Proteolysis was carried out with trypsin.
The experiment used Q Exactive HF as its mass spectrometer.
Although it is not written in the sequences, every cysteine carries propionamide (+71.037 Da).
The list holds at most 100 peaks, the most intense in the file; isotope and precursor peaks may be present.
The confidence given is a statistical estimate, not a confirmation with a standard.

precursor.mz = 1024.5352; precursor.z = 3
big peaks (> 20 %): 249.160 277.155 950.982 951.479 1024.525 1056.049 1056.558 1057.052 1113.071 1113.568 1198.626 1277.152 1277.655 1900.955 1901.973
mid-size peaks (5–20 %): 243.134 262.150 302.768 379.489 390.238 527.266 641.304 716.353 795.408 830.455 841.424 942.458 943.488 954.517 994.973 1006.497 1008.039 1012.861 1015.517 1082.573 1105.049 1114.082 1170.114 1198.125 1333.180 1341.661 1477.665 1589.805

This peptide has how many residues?
Number of residues: 27.

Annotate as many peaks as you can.
int(LE) (243.134), a2 (249.160), y2 (262.150), b2 (277.155), b3 (390.238), y4 (527.266), y5 (641.304), b7-H2O (716.353), y13++ (795.408), y7 (841.424), b9-H2O (943.488), y16++ (950.982), y16++ M+1 (951.479), y8 (954.517), precursor+++ (1024.525), y18++ (1056.049), y18++ M+1 (1056.558), y18++ M+2 (1057.052), y9 (1082.573), y19++ (1113.071), y19++ M+1 (1113.568), y21++ (1198.125), y21++ M+1 (1198.626), y23++ (1277.152), y23++ M+1 (1277.655), y13 (1589.805), y16 (1900.955), y16 M+1 (1901.973)

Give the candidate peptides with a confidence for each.
* LYLEGTGINPIPVDLHEQQLSLNQHSR [99%]

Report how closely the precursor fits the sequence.
Calculated m/z 1024.5351 implies an error of +0.1 ppm.

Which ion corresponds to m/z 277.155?
The annotation at m/z 277.155 is b2, which stands for the first 2 residues (LY), charge 1+.

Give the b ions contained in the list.
b2 and b3.